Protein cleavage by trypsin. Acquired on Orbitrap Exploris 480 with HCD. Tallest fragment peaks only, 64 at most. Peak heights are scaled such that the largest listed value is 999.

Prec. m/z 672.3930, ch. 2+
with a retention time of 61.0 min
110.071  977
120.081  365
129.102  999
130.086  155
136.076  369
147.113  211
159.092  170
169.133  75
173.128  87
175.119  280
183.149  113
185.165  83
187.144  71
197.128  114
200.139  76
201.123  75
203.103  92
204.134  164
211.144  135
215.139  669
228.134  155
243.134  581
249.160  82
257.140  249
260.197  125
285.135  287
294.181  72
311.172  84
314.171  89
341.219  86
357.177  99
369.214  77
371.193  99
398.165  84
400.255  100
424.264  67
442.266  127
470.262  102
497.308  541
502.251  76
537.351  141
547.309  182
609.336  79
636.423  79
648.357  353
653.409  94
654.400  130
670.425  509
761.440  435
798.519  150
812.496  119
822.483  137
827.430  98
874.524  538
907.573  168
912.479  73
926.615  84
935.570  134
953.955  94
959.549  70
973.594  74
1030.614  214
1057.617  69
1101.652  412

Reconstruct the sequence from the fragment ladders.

From precursor m/z 672.3930 and charge 2+, the neutral mass comes to 1342.771 Da.

y ions, from the C-terminus, starting at water plus a proton (19.018):
y1 147.113: +128.095 = K
y2 260.197: +113.084 = L/I
y 547.309: +287.112 = a gap that may be T + W (this step gives no order)
y 648.357: +101.048 = T
y 761.440: +113.083 = L/I
y 874.524: +113.084 = L/I
y 973.594: +99.070 = V
y 1030.614: +57.020 = G
y 1101.652: +71.038 = A
The last y ion falls 242.13 short of MH+, which corresponds to a gap that may be E + L/I, or K + N (this step gives no order)

b ions in order from the N-terminus, measured from a proton (1.007):
b2 243.134: +242.127 = a gap that may be E + L/I, or K + N (this step gives no order)
b3 314.171: +71.037 = A
b4 371.193: +57.022 = G
b5 470.262: +99.069 = V

From these steps alone: (242.127 Da)AGVLLT(287.112 Da)LK. L stands for leucine or isoleucine, which have the same mass.

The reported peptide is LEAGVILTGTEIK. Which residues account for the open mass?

LE accounts for the 242.127 gap (calc. 242.127).
GTE accounts for the 287.112 gap (calc. 287.112).
Calculated mass 1342.771 Da; observed 1342.771 Da.

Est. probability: 0.99
Interpreted peaks: y1-H2O 129.10 | y1-NH3 130.09 | y1 147.11 | a2 215.14 | int. AGV 228.13 | b2 243.13 | y2 260.20 | b3 314.17 | int. AGVI 341.22 | int. EAGV 357.18 | b4 371.19 | a5 442.27 | b5 470.26 | y5 547.31 | y6 648.36 | y7 761.44 | y8 874.52 | y9 973.59 | y10 1030.61 | y11 1101.65